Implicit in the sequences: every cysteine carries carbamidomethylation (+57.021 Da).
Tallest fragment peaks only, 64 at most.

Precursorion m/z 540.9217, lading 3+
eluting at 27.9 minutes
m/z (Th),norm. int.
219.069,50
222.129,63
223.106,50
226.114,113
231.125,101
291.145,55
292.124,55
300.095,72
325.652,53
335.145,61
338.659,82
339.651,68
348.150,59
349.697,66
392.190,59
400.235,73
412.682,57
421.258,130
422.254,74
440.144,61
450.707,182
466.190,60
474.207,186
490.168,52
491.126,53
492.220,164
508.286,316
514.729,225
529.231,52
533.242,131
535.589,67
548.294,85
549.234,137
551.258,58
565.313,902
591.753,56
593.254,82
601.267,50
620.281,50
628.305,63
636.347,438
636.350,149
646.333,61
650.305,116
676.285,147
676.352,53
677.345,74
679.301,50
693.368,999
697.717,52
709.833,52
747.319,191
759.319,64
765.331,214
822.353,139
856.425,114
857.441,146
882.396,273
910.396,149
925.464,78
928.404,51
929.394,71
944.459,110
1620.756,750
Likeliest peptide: (pyro)-EDKHWSYGAGSFVR
ID confidence: 0.65
Identified fragments: 339.651 b5(2+); 421.258 y3; 474.207 b4-18; 492.220 b4; 508.286 y4; 565.313 y5; 591.753 b11-18(2+); 636.347 y6; 676.352 y7-17; 693.368 y7; 747.319 b6-18; 765.331 b6; 856.425 y8; 910.396 b7-18; 925.464 y9-18; 928.404 b7; 1620.756 prec

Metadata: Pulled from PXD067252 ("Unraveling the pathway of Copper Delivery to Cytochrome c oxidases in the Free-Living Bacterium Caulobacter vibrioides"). The sample comes from Caulobacter vibrioides NA1000. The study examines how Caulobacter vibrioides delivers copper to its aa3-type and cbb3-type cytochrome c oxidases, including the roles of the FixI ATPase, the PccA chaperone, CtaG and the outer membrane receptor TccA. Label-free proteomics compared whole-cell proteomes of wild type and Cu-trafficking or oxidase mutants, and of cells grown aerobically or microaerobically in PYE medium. Experimental condition: strain: NA1000; material: whole cells. The peptides come from proteins digested with trypsin. Mass spectrometer: timsTOF Pro.